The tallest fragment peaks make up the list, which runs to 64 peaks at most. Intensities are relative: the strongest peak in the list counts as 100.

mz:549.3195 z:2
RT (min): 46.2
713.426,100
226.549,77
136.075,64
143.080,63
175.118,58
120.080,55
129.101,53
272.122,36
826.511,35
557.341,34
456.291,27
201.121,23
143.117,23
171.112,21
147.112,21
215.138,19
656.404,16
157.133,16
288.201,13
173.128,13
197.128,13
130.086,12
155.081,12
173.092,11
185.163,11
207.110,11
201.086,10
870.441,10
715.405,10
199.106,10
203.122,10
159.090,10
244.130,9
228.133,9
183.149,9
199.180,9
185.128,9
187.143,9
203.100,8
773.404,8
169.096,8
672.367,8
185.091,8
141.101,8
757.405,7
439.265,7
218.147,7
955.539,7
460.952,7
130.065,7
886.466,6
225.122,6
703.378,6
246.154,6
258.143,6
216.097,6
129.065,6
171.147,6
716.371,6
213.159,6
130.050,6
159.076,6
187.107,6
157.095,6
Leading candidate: AAELGVTPLAR (prob. 0.99)
Chemical formula: C48H84N14O15
Intensity explained: 35%
Cleavages seen: 8 of 10
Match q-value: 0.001
Order not shown by the fragments: P8-L9
Identified fragments: b(2) (143.08), y(1) (175.12), a(3) (244.13), y(2) (246.15), int GVT (258.14), b(3) (272.12), y(4)-NH3 (439.27), y(4) (456.29), y(5) (557.34), y(6) (656.40), y(7) (713.43), y(8) (826.51)

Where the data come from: Sample details: material: tomb wall material. Proteolysis was carried out with trypsin. The measurements were made on Orbitrap Exploris 480.